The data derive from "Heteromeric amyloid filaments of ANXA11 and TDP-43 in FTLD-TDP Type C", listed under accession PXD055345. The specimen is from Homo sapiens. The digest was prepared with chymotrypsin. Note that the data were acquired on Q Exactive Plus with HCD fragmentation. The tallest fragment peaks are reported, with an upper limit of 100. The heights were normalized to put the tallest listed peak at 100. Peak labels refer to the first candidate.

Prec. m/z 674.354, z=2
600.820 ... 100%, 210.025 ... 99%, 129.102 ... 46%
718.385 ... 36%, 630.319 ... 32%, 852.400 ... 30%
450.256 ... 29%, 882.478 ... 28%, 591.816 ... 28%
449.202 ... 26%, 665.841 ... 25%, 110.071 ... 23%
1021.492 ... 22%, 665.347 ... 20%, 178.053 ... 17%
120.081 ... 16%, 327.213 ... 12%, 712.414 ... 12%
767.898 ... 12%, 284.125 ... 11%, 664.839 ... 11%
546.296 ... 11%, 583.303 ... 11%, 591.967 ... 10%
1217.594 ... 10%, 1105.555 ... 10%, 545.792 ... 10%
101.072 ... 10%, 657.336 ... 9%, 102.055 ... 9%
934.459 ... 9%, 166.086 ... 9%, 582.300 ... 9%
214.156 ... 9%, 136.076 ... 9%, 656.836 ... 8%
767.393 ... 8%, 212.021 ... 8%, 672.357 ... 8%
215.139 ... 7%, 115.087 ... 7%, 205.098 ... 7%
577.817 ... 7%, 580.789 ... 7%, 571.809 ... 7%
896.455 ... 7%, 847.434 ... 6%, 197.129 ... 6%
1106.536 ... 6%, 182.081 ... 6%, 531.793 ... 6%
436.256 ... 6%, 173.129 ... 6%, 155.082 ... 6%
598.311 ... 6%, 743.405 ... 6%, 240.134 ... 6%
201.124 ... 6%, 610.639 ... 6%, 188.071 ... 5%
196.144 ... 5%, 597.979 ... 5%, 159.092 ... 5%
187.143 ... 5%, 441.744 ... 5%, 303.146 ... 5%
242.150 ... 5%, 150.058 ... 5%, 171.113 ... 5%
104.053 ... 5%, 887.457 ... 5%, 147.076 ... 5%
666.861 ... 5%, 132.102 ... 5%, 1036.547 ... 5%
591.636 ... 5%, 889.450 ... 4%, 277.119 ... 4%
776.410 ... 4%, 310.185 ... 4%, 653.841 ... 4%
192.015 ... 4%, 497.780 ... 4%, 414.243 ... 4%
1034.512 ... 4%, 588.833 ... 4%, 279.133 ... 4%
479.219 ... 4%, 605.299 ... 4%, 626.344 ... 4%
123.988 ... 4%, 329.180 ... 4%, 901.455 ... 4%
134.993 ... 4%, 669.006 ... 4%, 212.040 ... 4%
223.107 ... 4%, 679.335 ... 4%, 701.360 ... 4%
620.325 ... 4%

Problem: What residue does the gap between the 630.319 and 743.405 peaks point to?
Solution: The interval measures 113.086 and matches leucine or isoleucine (L/I), residue mass 113.084.

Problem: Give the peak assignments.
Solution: 102.055 (imm(E)), 120.081 (imm(F)), 166.086 (y1), 171.113 (b2), 277.119 (y2-H2O), 284.125 (internal PGE), 310.185 (b3-NH3), 327.213 (b3), 414.243 (b4), 441.744 (b8-NH3²⁺), 449.202 (y4), 450.256 (b8²⁺), 580.789 (y10-NH3²⁺), 583.303 (b11-NH3²⁺), 591.816 (b11²⁺), 605.299 (y5), 630.319 (b6), 665.347 (prec-H2O²⁺), 665.841 (prec-NH3²⁺), 701.360 (y6-NH3), 718.385 (y6), 743.405 (b7), 847.434 (y7), 882.478 (b8-NH3), 934.459 (y8), 1021.492 (y9), 1036.547 (b10-NH3), 1217.594 (y11-NH3)

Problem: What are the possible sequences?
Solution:
* LGRSSELRPGEF	secure, 99%

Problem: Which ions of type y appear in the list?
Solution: y1, y4, y5, y6, y7, y8 and y9.

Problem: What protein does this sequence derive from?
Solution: Serine protease HTRA1 (HTRA1, Q92743), residues 267 to 278.

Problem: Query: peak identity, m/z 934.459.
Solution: The ion observed at m/z 934.459 is y8. It represents the last 8 residues (SELRPGEF), charge 1+.

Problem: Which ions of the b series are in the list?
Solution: b2, b3, b4, b6, b7, b8 and b11.